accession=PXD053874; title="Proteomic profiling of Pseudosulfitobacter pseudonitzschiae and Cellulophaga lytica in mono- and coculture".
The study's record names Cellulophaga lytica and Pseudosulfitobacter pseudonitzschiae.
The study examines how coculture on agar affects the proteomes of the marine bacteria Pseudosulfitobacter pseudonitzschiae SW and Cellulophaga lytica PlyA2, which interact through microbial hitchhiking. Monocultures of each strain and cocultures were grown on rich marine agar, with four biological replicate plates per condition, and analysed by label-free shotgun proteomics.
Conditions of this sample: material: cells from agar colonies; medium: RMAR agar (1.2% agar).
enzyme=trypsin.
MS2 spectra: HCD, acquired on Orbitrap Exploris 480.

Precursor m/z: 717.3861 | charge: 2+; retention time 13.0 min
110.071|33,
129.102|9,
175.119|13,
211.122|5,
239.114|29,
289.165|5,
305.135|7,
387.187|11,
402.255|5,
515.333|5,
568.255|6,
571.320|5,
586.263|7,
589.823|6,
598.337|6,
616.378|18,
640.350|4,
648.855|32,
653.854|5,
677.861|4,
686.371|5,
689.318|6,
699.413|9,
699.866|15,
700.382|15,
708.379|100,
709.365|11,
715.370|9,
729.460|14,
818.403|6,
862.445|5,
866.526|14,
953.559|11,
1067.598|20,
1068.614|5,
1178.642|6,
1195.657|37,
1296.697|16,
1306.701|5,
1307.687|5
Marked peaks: 110.07 imm H; 175.12 y(1); 211.12 a(2); 239.11 b(2); 289.17 y(2); 515.33 y(4); 568.26 b(5); 589.82 y(10)-NH3(2+); 598.34 y(10)(2+); 616.38 y(5); 640.35 y(11)-NH3(2+); 648.86 y(11)(2+); 708.38 precursor-H2O(2+); 729.46 y(6); 818.40 b(7); 866.53 y(7); 953.56 y(8); 1067.60 y(9); 1178.64 y(10)-NH3; 1195.66 y(10); 1296.70 y(11)
Possible peptides:
  HTQNSHITLINR	99%
Chemical formula: C60H100N22O19
Monoisotopic mass: 1432.7535 Da
Matched intensity: 73%
Protein match: Glutamyl-tRNA reductase (hemA, F0R9N9)
Position in protein: 208-219
Taxon: Cellulophaga lytica